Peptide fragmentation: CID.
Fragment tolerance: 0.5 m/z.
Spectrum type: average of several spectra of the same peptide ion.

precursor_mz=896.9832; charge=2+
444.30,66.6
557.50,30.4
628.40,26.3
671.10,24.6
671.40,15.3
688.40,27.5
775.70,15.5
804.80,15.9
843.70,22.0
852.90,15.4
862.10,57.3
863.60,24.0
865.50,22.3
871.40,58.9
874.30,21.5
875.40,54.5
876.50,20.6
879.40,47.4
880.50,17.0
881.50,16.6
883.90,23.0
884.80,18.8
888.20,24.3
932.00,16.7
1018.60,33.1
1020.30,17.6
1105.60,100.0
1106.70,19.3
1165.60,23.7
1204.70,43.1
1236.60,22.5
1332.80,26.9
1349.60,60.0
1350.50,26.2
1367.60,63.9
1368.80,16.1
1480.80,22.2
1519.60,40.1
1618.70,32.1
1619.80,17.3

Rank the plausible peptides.
NPTLYVSFNEALGIVR [almost certain, 99%]

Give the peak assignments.
m/z 444.30: y4
m/z 557.50: y5
m/z 628.40: y6
m/z 671.40: b6-NH3
m/z 688.40: b6
m/z 871.40: y8
m/z 888.20: prec-H2O^2
m/z 1018.60: y9
m/z 1105.60: y10
m/z 1106.70: y10 M+1
m/z 1165.60: b10
m/z 1204.70: y11
m/z 1236.60: b11
m/z 1349.60: b12
m/z 1350.50: b12 M+1
m/z 1367.60: y12
m/z 1480.80: y13
m/z 1618.70: b15
m/z 1619.80: b15 M+1

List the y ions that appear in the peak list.
y4, y5, y6, y8, y9, y10, y11, y12 and y13.

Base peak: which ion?
m/z 1105.60 is labelled y10, which refers to the last 10 residues (SFNEALGIVR), charge 1+.

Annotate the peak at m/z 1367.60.
m/z 1367.60 represents y12, namely the last 12 residues (YVSFNEALGIVR), charge 1+.

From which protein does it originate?
Lysine-specific histone demethylase 1 (lsd1, Q9Y802), residues 202 to 217.